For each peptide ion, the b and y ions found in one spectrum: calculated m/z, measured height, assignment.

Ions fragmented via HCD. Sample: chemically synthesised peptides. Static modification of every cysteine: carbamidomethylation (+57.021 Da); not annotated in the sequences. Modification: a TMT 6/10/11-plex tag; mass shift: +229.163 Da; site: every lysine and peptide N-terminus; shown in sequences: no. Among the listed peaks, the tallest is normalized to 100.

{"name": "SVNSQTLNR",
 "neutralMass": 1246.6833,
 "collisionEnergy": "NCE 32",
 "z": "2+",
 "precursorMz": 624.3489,
 "mass_to_charge": [175.119, 317.202, 402.246, 416.271, 503.294, 530.314, 617.346, 718.384, 745.404, 832.427, 846.452, 931.496, 959.536, 1073.579],
 "rel_int": [100, 23, 7, 16, 10, 31, 30, 19, 42, 43, 66, 36, 31, 61],
 "label": ["y1", "b1", "y3", "b2", "y4", "b3", "b4", "y6", "b5", "y7", "b6", "y8", "b7", "b8"]}

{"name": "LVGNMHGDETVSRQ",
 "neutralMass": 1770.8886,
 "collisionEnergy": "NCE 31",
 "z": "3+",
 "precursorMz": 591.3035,
 "mass_to_charge": [147.076, 303.178, 343.254, 390.210, 441.247, 442.323, 469.758, 489.278, 499.344, 514.741, 527.271, 590.326, 613.387, 642.316, 691.850, 715.328, 719.368, 744.428, 834.395, 891.417, 1028.476],
 "rel_int": [13, 1, 7, 9, 36, 6, 27, 8, 5, 45, 28, 23, 63, 8, 5, 3, 25, 90, 22, 100, 10],
 "label": ["y1", "y2", "b1", "y3", "b6(2+)", "b2", "b7(2+)", "y4", "b3", "y9(2+)", "b8(2+)", "y5", "b4", "b10(2+)", "b11(2+)", "y13(2+)", "y6", "b5", "y7", "y8", "y9"]}

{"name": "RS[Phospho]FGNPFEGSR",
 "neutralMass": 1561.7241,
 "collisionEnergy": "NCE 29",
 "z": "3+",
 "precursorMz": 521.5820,
 "mass_to_charge": [175.119, 193.639, 277.138, 319.172, 346.672, 350.673, 379.183, 386.271, 403.693, 436.205, 448.215, 484.731, 558.265, 595.283, 622.787, 651.297, 692.336, 694.814, 863.401, 871.402, 1010.469],
 "rel_int": [9, 4, 23, 16, 23, 1, 12, 2, 1, 100, 12, 6, 4, 9, 8, 3, 52, 2, 4, 3, 8],
 "label": ["y1", "b1(2+)", "b2(2+)", "y3", "y6(2+)", "b3(2+)", "b4(2+)", "b1", "y7(2+)", "b5(2+)", "y4", "b6(2+)", "b7(2+)", "y5", "b8(2+)", "b9(2+)", "y6", "b10(2+)", "y8", "b5", "y9"]}

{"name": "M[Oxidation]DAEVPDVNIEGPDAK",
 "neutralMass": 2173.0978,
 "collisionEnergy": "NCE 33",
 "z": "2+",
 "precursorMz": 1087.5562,
 "mass_to_charge": [376.276, 377.206, 447.313, 492.233, 562.340, 563.270, 659.393, 692.312, 716.414, 791.381, 845.457, 958.541, 1003.460, 1072.584, 1102.529, 1171.652, 1216.572, 1286.679, 1383.732, 1458.698, 1482.800, 1611.843, 1682.880, 1797.907],
 "rel_int": [35, 5, 100, 13, 3, 4, 29, 34, 74, 21, 30, 13, 6, 17, 2, 20, 3, 4, 49, 1, 7, 2, 4, 2],
 "label": ["y1", "b1", "y2", "b2", "y3", "b3", "y4", "b4", "y5", "b5", "y6", "y7", "b7", "y8", "b8", "y9", "b9", "y10", "y11", "b11", "y12", "y13", "y14", "y15"]}